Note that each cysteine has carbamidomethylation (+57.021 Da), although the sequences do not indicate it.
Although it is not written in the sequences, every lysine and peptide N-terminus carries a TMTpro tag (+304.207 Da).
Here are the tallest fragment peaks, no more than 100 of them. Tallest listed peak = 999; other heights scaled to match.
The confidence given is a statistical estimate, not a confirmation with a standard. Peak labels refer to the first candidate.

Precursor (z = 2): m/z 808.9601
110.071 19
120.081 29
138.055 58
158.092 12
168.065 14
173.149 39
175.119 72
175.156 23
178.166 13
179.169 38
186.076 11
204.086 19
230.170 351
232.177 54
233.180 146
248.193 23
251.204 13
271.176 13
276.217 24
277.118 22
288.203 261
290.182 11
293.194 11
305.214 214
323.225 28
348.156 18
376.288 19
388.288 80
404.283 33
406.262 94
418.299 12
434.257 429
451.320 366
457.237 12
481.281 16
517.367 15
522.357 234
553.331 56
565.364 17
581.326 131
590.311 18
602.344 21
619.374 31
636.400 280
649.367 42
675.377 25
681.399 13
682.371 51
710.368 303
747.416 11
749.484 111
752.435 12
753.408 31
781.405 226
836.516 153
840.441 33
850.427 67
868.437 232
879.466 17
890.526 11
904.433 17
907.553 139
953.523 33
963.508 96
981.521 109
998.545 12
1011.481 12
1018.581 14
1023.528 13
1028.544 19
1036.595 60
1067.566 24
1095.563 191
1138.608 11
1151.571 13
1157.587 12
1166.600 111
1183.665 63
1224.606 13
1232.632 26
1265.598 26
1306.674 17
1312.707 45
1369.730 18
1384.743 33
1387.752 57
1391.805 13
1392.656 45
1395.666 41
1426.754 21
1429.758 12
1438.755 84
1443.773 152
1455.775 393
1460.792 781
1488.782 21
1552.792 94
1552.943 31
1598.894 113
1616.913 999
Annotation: prec 1616.913 | b1 434.257 | y1 451.320 | b3 710.368 | y3 636.400 | y2 522.357 | b5 868.437 | b4 781.405 | tag ion 305.214 | b7 1095.563 | y5 836.516 | y6 907.553 | b2 581.326 | y4 749.484 | b8 1166.600 | b6 981.521 | b6-H2O 963.508 | a1 406.262 | b5-H2O 850.427 | y8 1183.665 | y7 1036.595 | a2 553.331 | a3 682.371 | a6 953.523 | a5 840.441 | a4 753.408 | y3-NH3 619.374 | imm. F 120.081 | a7 1067.566 | int(FE) 277.118 | int(FEA) 348.156 | y7-H2O 1018.581 | a8 1138.608 | y6-NH3 890.526
Potential peptides:
* EFEASLNAK (99%)
Calculated monoisotopic mass: 1615.9067 Da
Explained intensity: 57%
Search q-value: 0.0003
Organism: Python bivittatus
Observed mass: 1615.906 Da

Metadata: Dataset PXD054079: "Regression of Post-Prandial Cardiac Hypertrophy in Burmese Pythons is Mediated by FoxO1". organism=Python bivittatus. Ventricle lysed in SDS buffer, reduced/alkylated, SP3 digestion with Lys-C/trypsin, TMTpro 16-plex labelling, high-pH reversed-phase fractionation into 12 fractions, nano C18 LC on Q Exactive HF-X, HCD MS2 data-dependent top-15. Experimental condition: material: heart ventricle tissue; mixed: pooled feeding timepoints (TMT multiplex). Digested with trypsin. The data come from Q Exactive HF-X. Peaks come from MaxQuant's processed lists, in which most multiply charged fragments are given as 1+.